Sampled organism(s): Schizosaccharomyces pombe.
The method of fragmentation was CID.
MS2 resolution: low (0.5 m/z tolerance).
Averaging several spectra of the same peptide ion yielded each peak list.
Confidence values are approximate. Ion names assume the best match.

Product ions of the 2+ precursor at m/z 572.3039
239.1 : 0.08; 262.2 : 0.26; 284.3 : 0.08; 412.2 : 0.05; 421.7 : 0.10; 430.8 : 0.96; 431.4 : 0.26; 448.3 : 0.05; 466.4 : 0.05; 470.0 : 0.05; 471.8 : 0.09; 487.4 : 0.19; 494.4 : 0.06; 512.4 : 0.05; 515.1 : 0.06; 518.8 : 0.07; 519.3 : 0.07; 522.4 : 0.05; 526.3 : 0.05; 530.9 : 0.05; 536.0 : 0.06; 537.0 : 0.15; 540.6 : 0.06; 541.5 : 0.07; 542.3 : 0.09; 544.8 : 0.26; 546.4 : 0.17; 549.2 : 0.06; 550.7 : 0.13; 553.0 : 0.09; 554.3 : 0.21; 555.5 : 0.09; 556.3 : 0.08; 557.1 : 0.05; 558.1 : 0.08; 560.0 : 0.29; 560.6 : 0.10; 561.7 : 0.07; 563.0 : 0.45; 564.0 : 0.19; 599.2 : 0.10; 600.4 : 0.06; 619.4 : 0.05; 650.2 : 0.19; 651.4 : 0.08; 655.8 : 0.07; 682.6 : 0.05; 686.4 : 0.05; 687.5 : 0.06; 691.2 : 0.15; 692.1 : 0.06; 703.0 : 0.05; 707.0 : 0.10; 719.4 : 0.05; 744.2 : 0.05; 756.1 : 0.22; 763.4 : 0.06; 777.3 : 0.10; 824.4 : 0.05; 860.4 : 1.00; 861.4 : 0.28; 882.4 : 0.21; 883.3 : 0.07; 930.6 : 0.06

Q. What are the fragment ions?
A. 262.2 [y2 +SR]; 448.3 [y4 +AD]; 650.2 [y6 +SD]; 763.4 [y7 +L]; 860.4 [y8 +P]; 430.8 [y8²⁺]; 487.4 [y9²⁺ +L]; 494.4 [b5]; 882.4 [b9]; 861.4 [y8+i]; 883.3 [b9+i]

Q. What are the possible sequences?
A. LGLPLSDADSR
Assignment confidence: firm, 99%
Next best: none close

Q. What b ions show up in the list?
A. b5 and b9.